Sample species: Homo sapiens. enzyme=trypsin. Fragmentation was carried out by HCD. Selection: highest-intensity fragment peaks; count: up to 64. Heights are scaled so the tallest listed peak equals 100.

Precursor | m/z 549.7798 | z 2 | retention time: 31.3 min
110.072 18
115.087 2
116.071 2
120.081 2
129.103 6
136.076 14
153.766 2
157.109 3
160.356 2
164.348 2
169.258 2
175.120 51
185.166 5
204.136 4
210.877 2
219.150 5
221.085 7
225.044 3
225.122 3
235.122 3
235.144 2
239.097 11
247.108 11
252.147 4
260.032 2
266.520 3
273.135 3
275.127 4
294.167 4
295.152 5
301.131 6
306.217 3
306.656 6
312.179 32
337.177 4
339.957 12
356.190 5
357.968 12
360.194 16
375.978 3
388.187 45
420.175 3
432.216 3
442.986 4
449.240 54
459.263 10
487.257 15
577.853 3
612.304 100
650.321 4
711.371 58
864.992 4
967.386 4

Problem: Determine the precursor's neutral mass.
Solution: (m/z − 1.00728) × 2 = 1097.545 Da.

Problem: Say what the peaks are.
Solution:
mz,ion
175.120,y1
312.179,y2
449.240,y3
612.304,y4
306.656,y4^2
711.371,y5
356.190,y5^2
388.187,b3
487.257,b4
650.321,b5
157.109,y1-H2O
294.167,y2-H2O
295.152,y2-NH3
432.216,y3-NH3
247.108,a2
360.194,a3
459.263,a4
273.135,YH-CO internal
275.127,HH internal
301.131,YH internal
110.072,immonium H
136.076,immonium Y

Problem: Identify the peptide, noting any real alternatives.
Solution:
  [Gln->pyro-Glu]-QYIVYHHR, probability 0.99

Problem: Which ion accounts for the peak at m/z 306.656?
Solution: The ion at m/z 306.656 is y4^2, corresponding to the last 4 residues (YHHR), charge 2+.

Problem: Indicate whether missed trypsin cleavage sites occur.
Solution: Missed cleavages: none.

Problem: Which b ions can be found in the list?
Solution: b3, b4 and b5.